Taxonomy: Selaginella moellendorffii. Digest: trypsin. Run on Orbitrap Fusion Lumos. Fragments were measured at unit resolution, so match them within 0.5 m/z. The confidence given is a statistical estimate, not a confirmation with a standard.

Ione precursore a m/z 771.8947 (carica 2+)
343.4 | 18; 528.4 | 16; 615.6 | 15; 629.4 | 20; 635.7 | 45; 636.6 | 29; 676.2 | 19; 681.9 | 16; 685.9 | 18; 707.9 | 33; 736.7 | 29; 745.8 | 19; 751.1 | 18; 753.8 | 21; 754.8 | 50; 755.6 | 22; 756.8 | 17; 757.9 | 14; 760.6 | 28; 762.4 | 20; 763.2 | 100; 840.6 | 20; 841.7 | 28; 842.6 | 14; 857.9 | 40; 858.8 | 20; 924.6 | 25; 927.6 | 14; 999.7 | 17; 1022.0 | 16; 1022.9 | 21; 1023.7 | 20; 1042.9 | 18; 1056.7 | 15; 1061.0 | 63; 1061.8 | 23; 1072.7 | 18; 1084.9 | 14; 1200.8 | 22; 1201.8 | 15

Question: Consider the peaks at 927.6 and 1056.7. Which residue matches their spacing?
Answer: Delta = 129.1; match: glutamate (E) (residue mass 129.0).

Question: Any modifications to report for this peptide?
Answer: No, none to report.

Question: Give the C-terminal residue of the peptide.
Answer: Lysine (K).

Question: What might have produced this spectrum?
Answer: EILMEENNVQPVK [0.90]

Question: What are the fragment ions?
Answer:
343.4 → y3
927.6 → y8
1056.7 → y9
707.9 → y12(2+)
1072.7 → b9
1200.8 → b10
841.7 → b7-H2O
763.2 → precursor-H2O(2+)
842.6 → b7-H2O 13C
1201.8 → b10 13C

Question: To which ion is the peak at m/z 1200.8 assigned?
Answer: Ion: b10. m/z: 1200.8. Corresponds to the first 10 residues (EILMEENNVQ), charge 1+.

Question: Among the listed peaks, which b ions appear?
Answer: b9 and b10.

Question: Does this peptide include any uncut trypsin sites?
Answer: Zero.